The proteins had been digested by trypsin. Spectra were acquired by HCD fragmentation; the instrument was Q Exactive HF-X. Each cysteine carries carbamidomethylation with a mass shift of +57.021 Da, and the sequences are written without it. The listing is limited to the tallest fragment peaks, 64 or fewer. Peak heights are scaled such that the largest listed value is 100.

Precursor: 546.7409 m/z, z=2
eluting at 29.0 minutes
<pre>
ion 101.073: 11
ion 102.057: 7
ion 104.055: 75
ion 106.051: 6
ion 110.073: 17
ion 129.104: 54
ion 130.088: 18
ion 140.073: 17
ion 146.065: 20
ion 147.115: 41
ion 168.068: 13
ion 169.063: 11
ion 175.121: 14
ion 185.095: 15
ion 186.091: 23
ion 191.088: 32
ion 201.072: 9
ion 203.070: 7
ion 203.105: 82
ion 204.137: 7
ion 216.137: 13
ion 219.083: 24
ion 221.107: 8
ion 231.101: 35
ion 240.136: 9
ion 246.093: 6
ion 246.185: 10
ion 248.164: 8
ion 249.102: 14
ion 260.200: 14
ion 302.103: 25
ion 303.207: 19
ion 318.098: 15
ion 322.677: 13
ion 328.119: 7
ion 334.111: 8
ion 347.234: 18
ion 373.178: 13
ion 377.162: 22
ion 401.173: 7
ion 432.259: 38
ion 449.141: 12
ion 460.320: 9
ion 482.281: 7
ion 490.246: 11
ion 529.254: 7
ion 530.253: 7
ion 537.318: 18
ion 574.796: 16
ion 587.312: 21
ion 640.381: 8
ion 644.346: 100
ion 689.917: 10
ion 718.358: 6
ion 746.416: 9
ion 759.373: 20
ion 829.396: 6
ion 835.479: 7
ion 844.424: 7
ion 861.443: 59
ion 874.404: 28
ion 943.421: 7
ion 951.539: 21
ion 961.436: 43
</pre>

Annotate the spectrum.
175.121 = y1 +R, 432.259 = y4 +SAV, 644.346 = y6 +PD, 322.677 = y6++, 759.373 = y7 +D, 874.404 = y8 +D, 961.436 = y9 +S, 219.083 = b2 +MS, 334.111 = b3 +D, 449.141 = b4 +D, 943.421 = y9-H2O, 201.072 = b2-H2O, 191.088 = a2, 318.098 = SDD internal, 328.119 = DDP internal, 373.178 = DSAV internal, 104.055 = immonium M

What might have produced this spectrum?
MSDDPDSAVR (0.99)

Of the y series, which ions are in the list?
y1, y4, y6, y7, y8 and y9.

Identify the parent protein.
M3 family oligoendopeptidase (MX635_13160, A0AAW8RC27, Carnobacterium divergens), residues 202 to 211; the same sequence is also encoded elsewhere (other genes: 1).